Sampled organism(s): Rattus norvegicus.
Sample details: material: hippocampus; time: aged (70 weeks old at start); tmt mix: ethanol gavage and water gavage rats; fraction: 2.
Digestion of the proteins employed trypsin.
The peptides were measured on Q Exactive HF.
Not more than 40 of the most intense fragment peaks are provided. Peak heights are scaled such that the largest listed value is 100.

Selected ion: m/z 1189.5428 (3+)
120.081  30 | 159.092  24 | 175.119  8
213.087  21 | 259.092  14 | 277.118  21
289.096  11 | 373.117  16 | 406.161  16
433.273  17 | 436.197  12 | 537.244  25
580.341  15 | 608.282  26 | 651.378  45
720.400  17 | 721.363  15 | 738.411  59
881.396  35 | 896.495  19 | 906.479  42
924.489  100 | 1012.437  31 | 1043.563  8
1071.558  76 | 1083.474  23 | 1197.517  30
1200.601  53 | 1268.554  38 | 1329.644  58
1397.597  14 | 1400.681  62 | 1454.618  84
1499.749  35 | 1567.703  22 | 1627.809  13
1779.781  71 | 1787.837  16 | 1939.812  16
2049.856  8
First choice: (tmtpro)-QFASWFEEAVQC(cam)PDIGEANAMC(cam)LATC(cam)TR (99%)
Chemical formula: C146[13C]7H233N39[15N]2O49S4; Theoretical neutral mass: 3565.6059 Da; Precursor error: +0.2 ppm; Bond coverage: 25 of 27; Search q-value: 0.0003; Observed mass: 3565.607 Da
Labelled peaks:
- 120.081: immonium F
- 159.092: immonium W
- 175.119: y1
- 213.087: internal PD
- 259.092: internal EE
- 277.118: internal FE
- 289.096: internal QC(cam)
- 373.117: internal C(cam)PD
- 406.161: internal FEE
- 433.273: b1
- 436.197: y3
- 537.244: y4
- 580.341: b2
- 608.282: y5
- 651.378: b3
- 720.400: b4-H2O
- 721.363: y6
- 738.411: b4
- 881.396: y7
- 896.495: a5
- 906.479: b5-H2O
- 924.489: b5
- 1012.437: y8
- 1043.563: a6
- 1071.558: b6
- 1083.474: y9
- 1197.517: y10
- 1200.601: b7
- 1268.554: y11
- 1329.644: b8
- 1397.597: y12
- 1400.681: b9
- 1454.618: y13
- 1499.749: b10
- 1567.703: y14
- 1627.809: b11
- 1779.781: y16
- 1787.837: b12
- 1939.812: y17
- 2049.856: y18-H2O